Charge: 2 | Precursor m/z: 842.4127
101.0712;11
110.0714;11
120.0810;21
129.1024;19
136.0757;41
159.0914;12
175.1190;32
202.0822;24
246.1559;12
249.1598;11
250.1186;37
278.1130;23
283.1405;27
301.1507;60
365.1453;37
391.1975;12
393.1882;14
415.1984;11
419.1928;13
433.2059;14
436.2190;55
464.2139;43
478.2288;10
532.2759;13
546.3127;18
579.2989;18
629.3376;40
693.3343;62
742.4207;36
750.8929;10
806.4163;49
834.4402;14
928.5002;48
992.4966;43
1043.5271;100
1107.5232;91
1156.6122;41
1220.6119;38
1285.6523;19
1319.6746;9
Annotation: 175.1190 = y1 +R, 246.1559 = y2 +A, 393.1882 = y3 +M(ox), 693.3343 = y6 +NSV, 806.4163 = y7 +I, 992.4966 = y8 +W, 1107.5232 = y9 +D, 1220.6119 = y10 +I, 301.1507 = b3 +VSN, 464.2139 = b4 +Y, 629.3376 = y6-CH4SO, 742.4207 = y7-CH4SO, 928.5002 = y8-CH4SO, 1043.5271 = y9-CH4SO, 1156.6122 = y10-CH4SO, 1319.6746 = y11-CH4SO, 283.1405 = b3-H2O, 436.2190 = a4, 202.0822 = int SN, 250.1186 = int NY-CO, 278.1130 = int NY, 365.1453 = int SNY, 391.1975 = int NYI, 415.1984 = int IDW, 478.2288 = int SNYI, 136.0757 = imm(Y), 159.0914 = imm(W)
Peptide call: VSNYIDWINSVM(ox)AR
Probability correct: 0.99
Other possibilities: -
Modified residues: oxidation on M12
Formula: C74H114N20O23S
Theoretical neutral mass: 1682.8086 Da
Precursor mass error: +1.3 ppm
Bonds covered: 9 of 13
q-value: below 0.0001
Taxon: Mus musculus
Precursor neutral mass: 1682.811 Da

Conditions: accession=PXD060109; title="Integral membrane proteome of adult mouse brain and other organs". The biological material was derived from Mus musculus. Recorded for this sample: genotype: wild type; material: spleen; extract: integral membrane fraction (carbonate-extracted); time: adult. Digestion enzyme: trypsin.